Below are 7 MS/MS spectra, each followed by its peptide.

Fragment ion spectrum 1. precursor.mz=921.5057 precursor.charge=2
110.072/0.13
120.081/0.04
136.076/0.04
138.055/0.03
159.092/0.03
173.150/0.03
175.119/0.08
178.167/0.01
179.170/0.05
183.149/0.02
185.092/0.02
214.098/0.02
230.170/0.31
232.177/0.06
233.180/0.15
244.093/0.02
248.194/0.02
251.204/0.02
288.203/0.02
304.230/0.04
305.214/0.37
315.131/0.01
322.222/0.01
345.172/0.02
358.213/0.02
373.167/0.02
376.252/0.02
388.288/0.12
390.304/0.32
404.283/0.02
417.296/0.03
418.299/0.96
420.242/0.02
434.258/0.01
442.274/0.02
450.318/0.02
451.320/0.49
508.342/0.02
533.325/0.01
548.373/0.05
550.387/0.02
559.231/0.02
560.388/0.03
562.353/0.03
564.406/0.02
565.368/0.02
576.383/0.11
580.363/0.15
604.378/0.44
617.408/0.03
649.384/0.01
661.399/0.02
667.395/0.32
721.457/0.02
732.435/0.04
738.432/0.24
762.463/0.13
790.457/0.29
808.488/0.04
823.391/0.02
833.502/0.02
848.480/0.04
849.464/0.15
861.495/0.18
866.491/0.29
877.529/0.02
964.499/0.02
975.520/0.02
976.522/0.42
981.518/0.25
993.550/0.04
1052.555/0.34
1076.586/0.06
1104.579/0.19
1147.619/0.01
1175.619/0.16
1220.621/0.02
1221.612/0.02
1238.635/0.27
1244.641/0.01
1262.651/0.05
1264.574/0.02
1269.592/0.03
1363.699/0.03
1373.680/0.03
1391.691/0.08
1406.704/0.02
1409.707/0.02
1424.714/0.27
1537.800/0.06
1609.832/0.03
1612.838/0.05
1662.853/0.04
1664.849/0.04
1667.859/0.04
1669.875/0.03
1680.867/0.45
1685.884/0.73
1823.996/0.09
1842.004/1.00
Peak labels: 451.32 y1; 580.36 y2; 667.40 y3; 738.43 y4; 866.49 y5; 981.52 y6; 1052.56 y7; 1238.64 y8; 1424.71 y9; 418.30 b1; 604.38 b2; 790.46 b3; 861.50 b4; 976.52 b5; 1104.58 b6; 1175.62 b7; 1262.65 b8; 1391.69 b9; 562.35 y2-H2O; 649.38 y3-H2O; 848.48 y5-H2O; 849.46 y5-NH3; 964.50 y6-NH3; 1220.62 y8-H2O; 1221.61 y8-NH3; 1406.70 y9-H2O; 1244.64 b8-H2O; 1373.68 b9-H2O; 390.30 a1; 576.38 a2; 762.46 a3; 833.50 a4; 1076.59 a6; 1147.62 a7; 1363.70 a9; 1842.00 precursor; 244.09 internal-DQ; 315.13 internal-ADQ; 345.17 internal-WW-CO; 373.17 internal-WW; 559.23 internal-WWAD; 159.09 imm. W; 305.21 tag ion
Putative peptide: [+304.2071]-LWWADQASEK[+304.2071] (99%)
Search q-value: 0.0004 | From protein: Prolow-density lipoprotein receptor-related protein 1 (LRP1, A0A9F2R5H0) | Residues: 1255-1264

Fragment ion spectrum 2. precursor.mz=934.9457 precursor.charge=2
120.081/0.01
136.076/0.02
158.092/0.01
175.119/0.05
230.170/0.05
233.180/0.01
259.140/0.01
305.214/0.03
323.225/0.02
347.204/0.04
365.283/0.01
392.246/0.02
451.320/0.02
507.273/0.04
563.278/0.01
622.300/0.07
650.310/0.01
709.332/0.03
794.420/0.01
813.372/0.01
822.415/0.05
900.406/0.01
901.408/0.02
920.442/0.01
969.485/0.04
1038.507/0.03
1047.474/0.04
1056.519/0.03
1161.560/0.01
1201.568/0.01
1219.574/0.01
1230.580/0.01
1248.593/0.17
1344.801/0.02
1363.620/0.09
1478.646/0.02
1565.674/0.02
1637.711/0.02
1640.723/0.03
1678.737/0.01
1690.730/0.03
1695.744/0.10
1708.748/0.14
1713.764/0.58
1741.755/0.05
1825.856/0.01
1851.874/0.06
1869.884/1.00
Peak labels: 175.12 y1; 347.20 y3; 563.28 y5; 650.31 y6; 813.37 y7; 900.41 y8; 1047.47 y9; 392.25 b1; 507.27 b2; 622.30 b3; 709.33 b4; 822.42 b5; 969.49 b6; 1056.52 b7; 1219.57 b8; 158.09 y1-NH3; 259.14 y2-NH3; 1038.51 b7-H2O; 1201.57 b8-H2O; 794.42 a5; 120.08 imm. F; 136.08 imm. Y; 305.21 tag ion
Putative peptide: [+304.2071]-SDDSIFSYSSEATR (99%)
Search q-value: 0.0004 | From protein: Nebulette isoform X1 (NEBL, A0A9F2NVJ8) | Residues: 867-880

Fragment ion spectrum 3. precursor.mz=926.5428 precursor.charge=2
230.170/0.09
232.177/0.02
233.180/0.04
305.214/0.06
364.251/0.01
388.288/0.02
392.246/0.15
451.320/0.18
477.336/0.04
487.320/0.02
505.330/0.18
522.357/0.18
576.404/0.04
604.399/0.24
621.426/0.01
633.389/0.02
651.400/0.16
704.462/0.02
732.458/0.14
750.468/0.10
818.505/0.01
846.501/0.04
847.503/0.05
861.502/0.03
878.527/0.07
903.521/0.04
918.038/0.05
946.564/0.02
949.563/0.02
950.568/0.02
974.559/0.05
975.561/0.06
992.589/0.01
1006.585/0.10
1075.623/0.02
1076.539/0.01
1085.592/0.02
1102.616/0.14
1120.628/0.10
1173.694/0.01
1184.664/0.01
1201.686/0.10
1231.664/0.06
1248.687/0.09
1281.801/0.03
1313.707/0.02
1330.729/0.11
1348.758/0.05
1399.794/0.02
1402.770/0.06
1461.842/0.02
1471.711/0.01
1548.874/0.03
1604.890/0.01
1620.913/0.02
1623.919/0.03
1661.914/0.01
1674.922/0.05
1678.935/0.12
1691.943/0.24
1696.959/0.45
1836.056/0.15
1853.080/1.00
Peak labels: 451.32 y1; 522.36 y2; 651.40 y3; 750.47 y4; 878.53 y5; 949.56 y6; 1006.59 y7; 1120.63 y8; 1248.69 y9; 392.25 b1; 505.33 b2; 604.40 b3; 732.46 b4; 846.50 b5; 903.52 b6; 974.56 b7; 1102.62 b8; 1201.69 b9; 1330.73 b10; 633.39 y3-H2O; 861.50 y5-NH3; 1231.66 y9-NH3; 487.32 b2-H2O; 1085.59 b8-NH3; 1184.66 b9-NH3; 1313.71 b10-NH3; 364.25 a1; 477.34 a2; 576.40 a3; 704.46 a4; 818.51 a5; 946.56 a7; 1173.69 a9; 918.04 precursor-NH3^2; 305.21 tag ion; 950.57 y6 M+1; 975.56 b7 M+1
Putative peptide: [+304.2071]-SLVQNGAQVEAK[+304.2071] (99%)
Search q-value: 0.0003 | From protein: Ankyrin-3 isoform X22 (ANK3, A0A9F5N0V8) | Residues: 484-495

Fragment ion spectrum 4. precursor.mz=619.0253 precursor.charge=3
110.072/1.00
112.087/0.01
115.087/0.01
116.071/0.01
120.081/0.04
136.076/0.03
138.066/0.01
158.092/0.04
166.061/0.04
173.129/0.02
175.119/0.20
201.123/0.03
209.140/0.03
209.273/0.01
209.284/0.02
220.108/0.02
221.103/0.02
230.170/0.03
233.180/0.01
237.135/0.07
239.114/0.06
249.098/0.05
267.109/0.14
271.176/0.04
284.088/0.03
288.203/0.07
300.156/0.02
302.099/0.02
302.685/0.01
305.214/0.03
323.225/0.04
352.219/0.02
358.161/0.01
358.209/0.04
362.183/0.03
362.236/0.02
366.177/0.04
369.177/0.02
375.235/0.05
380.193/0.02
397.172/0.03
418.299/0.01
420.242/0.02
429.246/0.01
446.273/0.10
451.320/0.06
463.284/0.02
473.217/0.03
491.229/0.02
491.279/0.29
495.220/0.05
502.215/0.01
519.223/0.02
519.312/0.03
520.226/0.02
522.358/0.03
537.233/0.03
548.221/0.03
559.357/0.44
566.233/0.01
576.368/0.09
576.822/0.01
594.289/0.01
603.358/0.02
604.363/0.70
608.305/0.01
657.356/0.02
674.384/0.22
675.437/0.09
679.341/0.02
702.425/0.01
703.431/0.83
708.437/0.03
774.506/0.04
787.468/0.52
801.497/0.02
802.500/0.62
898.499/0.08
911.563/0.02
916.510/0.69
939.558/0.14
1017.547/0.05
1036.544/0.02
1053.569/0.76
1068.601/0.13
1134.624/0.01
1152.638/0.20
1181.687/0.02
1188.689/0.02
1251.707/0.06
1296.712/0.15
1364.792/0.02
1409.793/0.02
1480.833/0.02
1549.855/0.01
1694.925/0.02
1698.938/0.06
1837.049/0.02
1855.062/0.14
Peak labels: 175.12 y1; 288.20 y2; 375.24 y3; 446.27 y4; 559.36 y5; 674.38 y6; 787.47 y7; 916.51 y8; 1053.57 y9; 1152.64 y10; 576.82 y10^2; 1251.71 y11; 1364.79 y12; 362.24 b1; 491.28 b2; 604.36 b3; 703.43 b4; 802.50 b5; 939.56 b6; 1068.60 b7; 1181.69 b8; 1296.71 b9; 1409.79 b10; 1480.83 b11; 158.09 y1-NH3; 271.18 y2-NH3; 358.21 y3-NH3; 429.25 y4-NH3; 657.36 y6-NH3; 898.50 y8-H2O; 1036.54 y9-NH3; 1134.62 y10-H2O; 1549.86 b12-H2O; 463.28 a2; 576.37 a3; 675.44 a4; 774.51 a5; 911.56 a6; 1855.06 precursor; 173.13 internal-SL-CO; 201.12 internal-SL; 209.14 internal-VH-CO; 237.14 internal-VH; 239.11 internal-HE-CO; 249.10 internal-HE-H2O; 267.11 internal-HE; 300.16 internal-DLA; 358.16 internal-ELD; 362.18 internal-HEL-H2O; 366.18 internal-VHE; 380.19 internal-HEL; 495.22 internal-HELD; 110.07 imm. H; 112.09 imm. R-NH3; 305.21 tag ion
Putative peptide: [+304.2071]-GELVVHELDLASLR (99%)
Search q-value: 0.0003 | From protein: Retinol dehydrogenase 14 isoform X1 (LOC103064980, A0A9F2MWC4) | Residues: 102-115

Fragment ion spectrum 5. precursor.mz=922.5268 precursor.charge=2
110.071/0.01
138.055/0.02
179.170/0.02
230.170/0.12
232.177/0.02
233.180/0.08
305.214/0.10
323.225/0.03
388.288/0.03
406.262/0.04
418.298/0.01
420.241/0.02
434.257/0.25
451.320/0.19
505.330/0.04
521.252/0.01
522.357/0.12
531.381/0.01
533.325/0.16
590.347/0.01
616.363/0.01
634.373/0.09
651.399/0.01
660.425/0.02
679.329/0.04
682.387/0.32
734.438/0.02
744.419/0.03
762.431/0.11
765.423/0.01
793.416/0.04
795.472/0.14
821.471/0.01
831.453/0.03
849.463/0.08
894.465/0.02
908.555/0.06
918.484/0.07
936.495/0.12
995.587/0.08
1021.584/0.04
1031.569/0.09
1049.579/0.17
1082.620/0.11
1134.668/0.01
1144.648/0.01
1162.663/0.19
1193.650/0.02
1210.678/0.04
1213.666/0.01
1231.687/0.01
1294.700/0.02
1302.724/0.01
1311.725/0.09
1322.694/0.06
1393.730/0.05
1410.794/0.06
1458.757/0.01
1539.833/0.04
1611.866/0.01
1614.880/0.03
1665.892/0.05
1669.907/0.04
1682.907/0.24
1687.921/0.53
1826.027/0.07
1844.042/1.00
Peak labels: 451.32 y1; 522.36 y2; 682.39 y3; 795.47 y4; 908.56 y5; 995.59 y6; 1082.62 y7; 1210.68 y8; 1311.73 y9; 1410.79 y10; 434.26 b1; 533.33 b2; 634.37 b3; 762.43 b4; 849.46 b5; 936.50 b6; 1049.58 b7; 1162.66 b8; 1322.69 b9; 1393.73 b10; 1193.65 y8-NH3; 1294.70 y9-NH3; 616.36 b3-H2O; 744.42 b4-H2O; 831.45 b5-H2O; 918.48 b6-H2O; 1031.57 b7-H2O; 1144.65 b8-H2O; 406.26 a1; 505.33 a2; 734.44 a4; 821.47 a5; 1021.58 a7; 1134.67 a8; 1844.04 precursor; 305.21 tag ion
Putative peptide: [+304.2071]-EVTQSSLIC[+57.0215]AK[+304.2071] (99%)
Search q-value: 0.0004 | From protein: Ovostatin-like isoform X1 (LOC103050633, A0A9F3QRM0) | Residues: 894-904

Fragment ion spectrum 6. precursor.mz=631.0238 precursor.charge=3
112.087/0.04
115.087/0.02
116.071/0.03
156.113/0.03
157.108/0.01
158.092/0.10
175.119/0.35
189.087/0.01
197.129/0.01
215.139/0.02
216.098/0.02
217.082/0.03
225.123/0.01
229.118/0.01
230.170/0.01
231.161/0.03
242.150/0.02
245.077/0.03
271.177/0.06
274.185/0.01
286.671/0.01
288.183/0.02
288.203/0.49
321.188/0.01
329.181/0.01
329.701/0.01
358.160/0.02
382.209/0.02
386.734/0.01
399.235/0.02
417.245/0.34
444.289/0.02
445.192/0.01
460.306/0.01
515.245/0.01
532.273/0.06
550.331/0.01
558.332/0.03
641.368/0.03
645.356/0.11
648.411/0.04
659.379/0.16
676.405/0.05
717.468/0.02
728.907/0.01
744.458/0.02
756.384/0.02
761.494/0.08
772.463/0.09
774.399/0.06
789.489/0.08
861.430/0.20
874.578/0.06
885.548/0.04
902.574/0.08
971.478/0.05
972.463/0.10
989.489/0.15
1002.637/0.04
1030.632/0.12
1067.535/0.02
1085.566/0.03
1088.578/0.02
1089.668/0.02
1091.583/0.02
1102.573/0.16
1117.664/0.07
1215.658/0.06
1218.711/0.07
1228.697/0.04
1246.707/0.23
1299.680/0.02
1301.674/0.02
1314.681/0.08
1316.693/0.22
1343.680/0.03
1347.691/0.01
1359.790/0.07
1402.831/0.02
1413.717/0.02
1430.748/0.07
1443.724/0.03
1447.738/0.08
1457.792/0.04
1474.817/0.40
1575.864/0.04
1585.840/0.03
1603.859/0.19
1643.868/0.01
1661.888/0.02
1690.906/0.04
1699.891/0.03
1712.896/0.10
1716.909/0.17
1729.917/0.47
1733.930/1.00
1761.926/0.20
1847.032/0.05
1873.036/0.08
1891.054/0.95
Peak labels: 175.12 y1; 288.20 y2; 417.25 y3; 532.27 y4; 645.36 y5; 774.40 y6; 861.43 y7; 989.49 y8; 1102.57 y9; 1215.66 y10; 1316.69 y11; 1430.75 y12; 231.16 b1^2; 288.18 b2^2; 676.41 b3; 789.49 b4; 902.57 b5; 1030.63 b6; 1117.66 b7; 1246.71 b8; 1359.79 b9; 1474.82 b10; 1603.86 b11; 157.11 y1-H2O; 158.09 y1-NH3; 271.18 y2-NH3; 399.24 y3-H2O; 515.25 y4-NH3; 756.38 y6-H2O; 971.48 y8-H2O; 972.46 y8-NH3; 1299.68 y11-NH3; 1413.72 y12-NH3; 558.33 b2-NH3; 659.38 b3-NH3; 329.70 b3-H2O^2; 772.46 b4-NH3; 386.73 b4-NH3^2; 885.55 b5-NH3; 550.33 b7-H2O^2; 1228.70 b8-H2O; 1457.79 b10-NH3; 728.91 b10-H2O^2; 1585.84 b11-H2O; 648.41 a3; 761.49 a4; 874.58 a5; 1002.64 a6; 1089.67 a7; 1218.71 a8; 1575.86 a11; 1891.05 precursor; 189.09 internal-SE-CO; 197.13 internal-TL-H2O; 215.14 internal-TL; 216.10 internal-NT; 217.08 internal-SE; 229.12 internal-LD; 242.15 internal-LQ; 245.08 internal-DE; 329.18 internal-NTL; 358.16 internal-ELD; 445.19 internal-SELD; 112.09 imm. R-NH3
Putative peptide: [+304.2071]-RNTLLQSELDELR (99%)
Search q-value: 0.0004 | From protein: Myosin heavy chain, cardiac muscle isoform isoform X3 (LOC103050634, A0A9F2QWV4) | Residues: 1767-1779

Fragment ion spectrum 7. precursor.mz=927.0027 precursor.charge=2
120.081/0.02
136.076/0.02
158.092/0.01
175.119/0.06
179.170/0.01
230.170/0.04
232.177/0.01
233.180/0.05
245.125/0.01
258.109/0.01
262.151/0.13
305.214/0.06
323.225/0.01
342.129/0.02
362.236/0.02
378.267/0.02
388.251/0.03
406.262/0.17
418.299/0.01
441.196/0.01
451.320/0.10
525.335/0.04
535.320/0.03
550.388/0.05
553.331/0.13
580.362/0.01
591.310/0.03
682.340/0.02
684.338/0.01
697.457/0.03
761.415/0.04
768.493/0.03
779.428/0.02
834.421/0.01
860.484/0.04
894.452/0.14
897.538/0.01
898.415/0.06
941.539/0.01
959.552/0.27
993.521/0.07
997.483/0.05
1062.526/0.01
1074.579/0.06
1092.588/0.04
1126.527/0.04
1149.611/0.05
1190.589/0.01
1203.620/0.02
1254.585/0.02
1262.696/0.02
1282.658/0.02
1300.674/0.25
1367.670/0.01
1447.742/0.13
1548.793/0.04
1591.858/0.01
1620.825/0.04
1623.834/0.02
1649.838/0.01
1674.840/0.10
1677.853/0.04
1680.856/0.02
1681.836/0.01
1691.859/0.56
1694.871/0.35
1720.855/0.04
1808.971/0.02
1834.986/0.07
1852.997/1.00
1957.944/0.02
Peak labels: 175.12 y1; 262.15 y2; 591.31 y5; 761.42 y7; 860.48 y8; 959.55 y9; 1074.58 y10; 1203.62 y11; 1300.67 y12; 1447.74 y13; 406.26 b1; 553.33 b2; 779.43 b4; 894.45 b5; 993.52 b6; 1092.59 b7; 1149.61 b8; 1262.70 b9; 1591.86 b12; 158.09 y1-NH3; 245.13 y2-NH3; 941.54 y9-H2O; 1282.66 y12-H2O; 535.32 b2-H2O; 378.27 a1; 525.34 a2; 1853.00 precursor; 342.13 internal-PED; 441.20 internal-PEDV; 120.08 imm. F; 305.21 tag ion
Putative peptide: [+304.2071]-TFPEDVVGLSLESR (99%)
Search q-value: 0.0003 | From protein: Nestin (NES, A0A9F2R6X5) | Residues: 1396-1409

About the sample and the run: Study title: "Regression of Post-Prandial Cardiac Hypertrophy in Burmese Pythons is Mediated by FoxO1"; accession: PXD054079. The sample was obtained from Python bivittatus. The protease used was trypsin. Run on Q Exactive HF-X. Fragments with a clear isotope pattern were recalculated as singly charged ions.